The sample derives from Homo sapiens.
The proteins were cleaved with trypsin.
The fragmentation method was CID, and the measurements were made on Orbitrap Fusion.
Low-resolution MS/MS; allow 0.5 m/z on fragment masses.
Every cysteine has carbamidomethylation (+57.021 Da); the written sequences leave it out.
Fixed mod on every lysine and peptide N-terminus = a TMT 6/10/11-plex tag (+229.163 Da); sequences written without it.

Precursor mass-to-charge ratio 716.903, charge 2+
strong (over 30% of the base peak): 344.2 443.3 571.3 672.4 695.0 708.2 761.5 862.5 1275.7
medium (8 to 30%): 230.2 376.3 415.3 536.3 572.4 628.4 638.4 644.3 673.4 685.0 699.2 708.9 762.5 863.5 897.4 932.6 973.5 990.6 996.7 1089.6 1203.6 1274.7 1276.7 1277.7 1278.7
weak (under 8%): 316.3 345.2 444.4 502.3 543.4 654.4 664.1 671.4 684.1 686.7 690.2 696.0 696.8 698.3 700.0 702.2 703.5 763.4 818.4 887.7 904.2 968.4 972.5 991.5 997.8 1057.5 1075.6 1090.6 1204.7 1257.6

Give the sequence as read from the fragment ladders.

Precursor m/z 716.903, charge 2+, neutral mass 1431.791 Da.

y ladder (C-terminus first), start = water + proton (19.018):
y1 376.3: +357.3 = K(+229.16)
y2 536.3: +160.0 = C(+57.02)
y4 761.5: +225.2 = possibly P + Q
y5 862.5: +101.0 = T
y6 990.6: +128.1 = Q
y7 1089.6: +99.0 = V
Taking the last y ion from MH+ leaves 343.2 = N with the terminal +229.16

The b ladder begins at 1.007 (a proton) and is read from the N-terminus:
b1 344.2: +343.2 = N with the terminal +229.16
b2 443.3: +99.1 = V
b3 571.3: +128.0 = Q
b4 672.4: +101.1 = T
b6 897.4: +225.0 = possibly P + Q
b7 1057.5: +160.1 = C(+57.02)
Step from the final b ion to the whole peptide (MH+ - H2O): 357.3 = K(+229.16)

Sequence with mass gaps: NVQT(225.0 Da)CK.

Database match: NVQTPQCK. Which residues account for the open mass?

Gap 225.0 -> PQ (225.111)
Its calculated mass is 1431.791 Da, and the precursor gives 1431.791.

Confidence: 99%
Ion assignments: 316.3 a1 | 344.2 b1 | 376.3 y1 | 415.3 a2 | 443.3 b2 | 444.4 b2 isotope | 536.3 y2 | 543.4 a3 | 571.3 b3 | 572.4 b3 isotope | 654.4 b4-H2O | 672.4 b4 | 673.4 b4 isotope | 708.2 precursor-H2O(2+) | 761.5 y4 | 762.5 y4 isotope | 862.5 y5 | 863.5 y5 isotope | 897.4 b6 | 972.5 y6-H2O | 973.5 y6-NH3 | 990.6 y6 | 991.5 y6 isotope | 1057.5 b7 | 1089.6 y7 | 1090.6 y7 isotope